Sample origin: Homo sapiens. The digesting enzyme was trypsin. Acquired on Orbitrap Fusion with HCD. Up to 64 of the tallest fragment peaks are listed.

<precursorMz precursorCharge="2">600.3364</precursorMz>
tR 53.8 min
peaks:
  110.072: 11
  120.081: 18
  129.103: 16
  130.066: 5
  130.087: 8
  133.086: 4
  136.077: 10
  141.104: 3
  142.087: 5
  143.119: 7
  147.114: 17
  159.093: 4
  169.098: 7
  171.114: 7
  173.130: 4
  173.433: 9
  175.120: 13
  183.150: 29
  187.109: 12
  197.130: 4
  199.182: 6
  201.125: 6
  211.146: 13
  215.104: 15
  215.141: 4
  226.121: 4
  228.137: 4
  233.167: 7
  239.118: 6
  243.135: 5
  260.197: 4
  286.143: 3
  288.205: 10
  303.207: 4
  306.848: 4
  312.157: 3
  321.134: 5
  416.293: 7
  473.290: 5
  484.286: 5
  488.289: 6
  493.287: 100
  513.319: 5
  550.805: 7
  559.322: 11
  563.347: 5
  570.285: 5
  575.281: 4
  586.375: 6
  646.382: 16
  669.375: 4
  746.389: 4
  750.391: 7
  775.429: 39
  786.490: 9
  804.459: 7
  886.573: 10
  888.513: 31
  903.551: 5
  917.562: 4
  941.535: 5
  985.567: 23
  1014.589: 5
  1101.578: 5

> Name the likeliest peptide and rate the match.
{"VDPLETELGVK": "99%"}

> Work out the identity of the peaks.
129.103 = y1-H2O+; 130.087 = y1-NH3+; 143.119 = LG-CO internal; 147.114 = y1+; 171.114 = LG internal; 183.150 = PL-CO internal; 187.109 = a2+; 211.146 = PL internal; 215.104 = b2+; 215.141 = LE-CO internal; 243.135 = LE internal; 303.207 = y3+; 312.157 = b3+; 416.293 = y4+; 484.286 = y9-H2O++; 493.287 = y9++; 550.805 = y10++; 570.285 = PLETE internal; 646.382 = y6+; 775.429 = y7+; 888.513 = y8+; 985.567 = y9+